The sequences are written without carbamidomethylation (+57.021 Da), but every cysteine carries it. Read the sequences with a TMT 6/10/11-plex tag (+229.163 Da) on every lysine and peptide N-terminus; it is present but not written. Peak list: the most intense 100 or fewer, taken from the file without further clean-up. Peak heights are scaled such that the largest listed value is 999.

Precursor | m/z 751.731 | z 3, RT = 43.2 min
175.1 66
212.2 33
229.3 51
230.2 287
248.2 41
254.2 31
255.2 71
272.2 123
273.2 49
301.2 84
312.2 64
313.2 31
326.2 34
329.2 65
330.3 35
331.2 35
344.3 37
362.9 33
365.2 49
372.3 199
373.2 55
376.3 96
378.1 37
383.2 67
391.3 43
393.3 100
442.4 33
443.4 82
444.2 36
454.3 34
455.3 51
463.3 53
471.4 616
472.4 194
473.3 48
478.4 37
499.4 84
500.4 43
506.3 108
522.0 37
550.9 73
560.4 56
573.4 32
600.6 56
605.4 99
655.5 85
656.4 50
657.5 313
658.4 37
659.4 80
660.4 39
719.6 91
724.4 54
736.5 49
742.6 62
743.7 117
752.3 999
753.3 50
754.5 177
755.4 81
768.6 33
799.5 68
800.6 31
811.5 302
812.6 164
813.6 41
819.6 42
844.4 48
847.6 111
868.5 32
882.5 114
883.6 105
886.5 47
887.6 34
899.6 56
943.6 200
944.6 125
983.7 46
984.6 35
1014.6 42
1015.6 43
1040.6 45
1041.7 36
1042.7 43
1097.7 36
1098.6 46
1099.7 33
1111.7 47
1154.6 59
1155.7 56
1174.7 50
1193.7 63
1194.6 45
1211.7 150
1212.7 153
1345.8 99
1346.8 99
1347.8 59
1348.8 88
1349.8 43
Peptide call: AAVPSSGSGVGGGGTAGPGTGGLPR
Estimated confidence: 99%
PTMs: only the fixed ones
Elemental formula: C91[13C]4H158N29[15N]O33
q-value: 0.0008
Species: Homo sapiens
Assigned peaks: 471.4 b3, 657.5 y7, 811.5 y9, 943.6 b9, 372.3 b2, 472.4 b3 iso1, 754.5 y8, 812.6 y9 iso1, 1211.7 y15, 944.6 b9 iso1, 272.2 y2, 882.5 y10, 655.5 b5, 301.2 b1, 499.4 y5, 443.4 a3, 755.4 y8 iso1, 255.2 y2-NH3, 799.5 b7, 175.1 y1, 329.2 y7^2+, 1193.7 y15-H2O, 742.6 b6, 1154.6 y14, 373.2 b2 iso1, 724.4 b6-H2O, 736.5 y8-H2O, 886.5 b8, 983.7 y11, 1040.6 y12, 1042.7 b10, 1014.6 a10, 344.3 a2, 658.4 y7 iso1, 1097.7 y13, 1041.7 y12 iso1, 984.6 y11 iso1, 887.6 b8 iso1, 442.4 y4, 800.6 b7 iso1

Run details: The analysed material came from Homo sapiens. The digestion used trypsin. Measured on Orbitrap Fusion (HCD). Fragment m/z values are accurate only to about 0.5.